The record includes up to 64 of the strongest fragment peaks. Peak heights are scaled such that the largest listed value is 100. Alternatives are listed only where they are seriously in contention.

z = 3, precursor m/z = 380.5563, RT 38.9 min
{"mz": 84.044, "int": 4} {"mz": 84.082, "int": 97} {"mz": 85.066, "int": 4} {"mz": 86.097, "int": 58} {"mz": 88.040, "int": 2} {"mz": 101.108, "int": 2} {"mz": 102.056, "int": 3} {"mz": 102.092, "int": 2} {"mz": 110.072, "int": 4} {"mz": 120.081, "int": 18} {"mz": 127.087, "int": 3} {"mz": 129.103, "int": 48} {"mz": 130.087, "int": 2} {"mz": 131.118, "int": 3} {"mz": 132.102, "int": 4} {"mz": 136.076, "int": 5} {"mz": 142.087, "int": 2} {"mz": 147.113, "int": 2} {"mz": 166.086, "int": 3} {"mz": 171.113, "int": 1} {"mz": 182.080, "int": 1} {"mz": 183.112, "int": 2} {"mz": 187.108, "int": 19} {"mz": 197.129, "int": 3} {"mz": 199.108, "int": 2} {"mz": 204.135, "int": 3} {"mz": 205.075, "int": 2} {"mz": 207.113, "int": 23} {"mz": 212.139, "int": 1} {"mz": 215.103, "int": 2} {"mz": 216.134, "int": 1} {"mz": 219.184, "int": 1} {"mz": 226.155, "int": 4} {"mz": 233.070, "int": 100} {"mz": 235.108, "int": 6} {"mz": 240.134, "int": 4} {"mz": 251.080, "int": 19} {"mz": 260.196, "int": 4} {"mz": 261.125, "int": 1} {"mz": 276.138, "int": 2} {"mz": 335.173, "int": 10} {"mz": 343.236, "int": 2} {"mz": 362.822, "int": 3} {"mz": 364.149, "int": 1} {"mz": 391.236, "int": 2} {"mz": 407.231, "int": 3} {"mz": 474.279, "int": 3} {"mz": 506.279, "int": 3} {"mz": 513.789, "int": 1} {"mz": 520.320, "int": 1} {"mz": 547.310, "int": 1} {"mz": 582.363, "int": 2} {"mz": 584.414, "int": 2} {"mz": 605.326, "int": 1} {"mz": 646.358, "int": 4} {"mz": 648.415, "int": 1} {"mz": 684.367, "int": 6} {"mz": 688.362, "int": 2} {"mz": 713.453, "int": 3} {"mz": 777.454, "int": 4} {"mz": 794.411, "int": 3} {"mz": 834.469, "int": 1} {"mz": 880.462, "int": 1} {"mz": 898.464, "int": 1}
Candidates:
1. KSFEKLM[Oxidation]KI | confident, 98%
Mods: oxidation on M7 | Monoisotopic mass: 1138.6420 Da | Mass error: +4.4 ppm | Matched intensity: 41% | Cleavages seen: 8 of 8 | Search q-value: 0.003 | Protein match: Zinc finger protein 512 (ZNF512, Q96ME7) | Residues: 476-484 | Protein's organism: Homo sapiens | Order not fixed by the main ion series: none
Fragment assignments: 84.044: imm E-H2O | 84.082: imm K-NH3 | 86.097: imm L/I | 101.108: a1 | 102.056: imm E | 120.081: imm F | 132.102: y1 | 199.108: b2-NH3 | 216.134: b2 | 260.196: y2 | 343.236: y3-CH4SO | 407.231: y3 | 474.279: y8-CH4SO²⁺ | 506.279: y8²⁺ | 520.320: y4 | 584.414: y5-CH4SO | 648.415: y5 | 713.453: y6-CH4SO | 777.454: y6 | 880.462: b7

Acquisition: The sample originates from Homo sapiens. The sample: extract: MHC class I immunoprecipitated peptides. A protease was not used on the sample before the peptides were measured. The instrument was orbitrap.